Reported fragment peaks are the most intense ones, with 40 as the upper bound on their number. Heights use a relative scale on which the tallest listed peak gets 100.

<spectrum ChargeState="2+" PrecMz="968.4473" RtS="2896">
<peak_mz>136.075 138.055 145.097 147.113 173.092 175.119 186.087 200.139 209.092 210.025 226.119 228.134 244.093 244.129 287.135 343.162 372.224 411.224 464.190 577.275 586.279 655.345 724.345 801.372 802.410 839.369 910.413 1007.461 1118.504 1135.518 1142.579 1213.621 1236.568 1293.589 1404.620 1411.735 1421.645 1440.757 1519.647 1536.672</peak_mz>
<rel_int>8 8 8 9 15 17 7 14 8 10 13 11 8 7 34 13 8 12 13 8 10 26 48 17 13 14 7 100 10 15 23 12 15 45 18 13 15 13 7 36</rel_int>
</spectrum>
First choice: TANIDQGTQPADFLC[Carbamidomethyl]ER
Match confidence: 99%
Not ruled out: n/a
Mods: carbamidomethylation on C15 | Monoisotopic mass: 1934.8792 Da | Precursor mass error: +0.4 ppm | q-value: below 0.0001 | Order taken from the database: T1-A2, C15-E16
Assignments: 175.119 (y1+), 464.190 (y3+), 577.275 (y4+), 724.345 (y5+), 839.369 (y6+), 910.413 (y7+), 1007.461 (y8+), 1135.518 (y9+), 1236.568 (y10+), 1293.589 (y11+), 1421.645 (y12+), 1536.672 (y13+), 173.092 (b2+), 287.135 (b3+), 801.372 (b8+), 1404.620 (y12-NH3+), 1519.647 (y13-NH3+), 145.097 (a2+), 186.087 (int AN), 200.139 (int NI-CO), 226.119 (int QP), 228.134 (int NI), 244.093 (int DQ), 343.162 (int NID)

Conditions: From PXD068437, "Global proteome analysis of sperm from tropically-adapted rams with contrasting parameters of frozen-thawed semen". The origin of the sample is Ovis aries. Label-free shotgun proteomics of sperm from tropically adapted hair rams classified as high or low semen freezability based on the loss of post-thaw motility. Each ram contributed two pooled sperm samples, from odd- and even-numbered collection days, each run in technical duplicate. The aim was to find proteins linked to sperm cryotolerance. The sample: strain: hair sheep. The proteins were cleaved with trypsin. Instrument: Q Exactive Plus.